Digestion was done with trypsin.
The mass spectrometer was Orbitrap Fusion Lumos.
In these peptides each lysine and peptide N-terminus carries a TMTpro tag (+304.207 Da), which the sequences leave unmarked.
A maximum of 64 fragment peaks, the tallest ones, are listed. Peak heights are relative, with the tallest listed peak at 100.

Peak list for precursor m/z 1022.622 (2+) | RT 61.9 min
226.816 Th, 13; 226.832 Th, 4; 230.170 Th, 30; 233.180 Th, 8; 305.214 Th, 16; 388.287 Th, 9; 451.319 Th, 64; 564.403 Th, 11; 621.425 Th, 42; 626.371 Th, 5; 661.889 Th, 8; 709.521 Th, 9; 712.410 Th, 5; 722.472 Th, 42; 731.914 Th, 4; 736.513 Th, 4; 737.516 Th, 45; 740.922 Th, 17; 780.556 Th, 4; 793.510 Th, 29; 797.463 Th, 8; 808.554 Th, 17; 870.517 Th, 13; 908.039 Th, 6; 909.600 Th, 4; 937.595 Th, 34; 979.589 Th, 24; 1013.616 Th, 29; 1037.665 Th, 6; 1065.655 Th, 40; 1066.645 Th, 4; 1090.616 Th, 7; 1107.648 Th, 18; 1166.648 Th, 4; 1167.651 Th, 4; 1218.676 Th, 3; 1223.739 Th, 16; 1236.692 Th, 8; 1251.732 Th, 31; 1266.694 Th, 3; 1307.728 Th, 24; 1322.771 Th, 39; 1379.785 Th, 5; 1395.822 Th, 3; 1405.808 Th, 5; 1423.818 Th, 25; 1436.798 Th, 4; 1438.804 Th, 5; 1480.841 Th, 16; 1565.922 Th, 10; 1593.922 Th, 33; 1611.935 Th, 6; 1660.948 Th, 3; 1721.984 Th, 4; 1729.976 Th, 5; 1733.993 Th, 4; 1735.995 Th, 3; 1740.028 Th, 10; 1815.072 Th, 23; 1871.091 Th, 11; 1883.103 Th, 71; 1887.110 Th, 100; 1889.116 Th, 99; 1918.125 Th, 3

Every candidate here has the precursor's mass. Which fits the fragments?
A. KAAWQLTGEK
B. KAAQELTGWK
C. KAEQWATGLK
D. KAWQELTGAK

Option C: KAEQWATGLK. Match counts for b and y ions: 9 for A, 7 for B, 23 for C and 10 for D.

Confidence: 99%
Identified fragments: 305.21 = whole tag | 451.32 = y1 | 564.40 = y2 | 621.43 = y3 | 626.37 = b5++ | 661.89 = b6++ | 709.52 = a1 | 712.41 = b7++ | 722.47 = y4 | 731.91 = b8-H2O++ | 737.52 = b1 | 740.92 = b8++ | 780.56 = a2 | 793.51 = y5 | 797.46 = b9++ | 808.55 = b2 | 909.60 = a3 | 937.60 = b3 | 979.59 = y6 | 1013.62 = prec-H2O++ | 1037.67 = a4 | 1065.66 = b4 | 1090.62 = y7-NH3 | 1107.65 = y7 | 1218.68 = y8-H2O | 1223.74 = a5 | 1236.69 = y8 | 1251.73 = b5 | 1307.73 = y9 | 1322.77 = b6 | 1395.82 = a7 | 1405.81 = b7-H2O | 1423.82 = b7 | 1480.84 = b8 | 1565.92 = a9 | 1593.92 = b9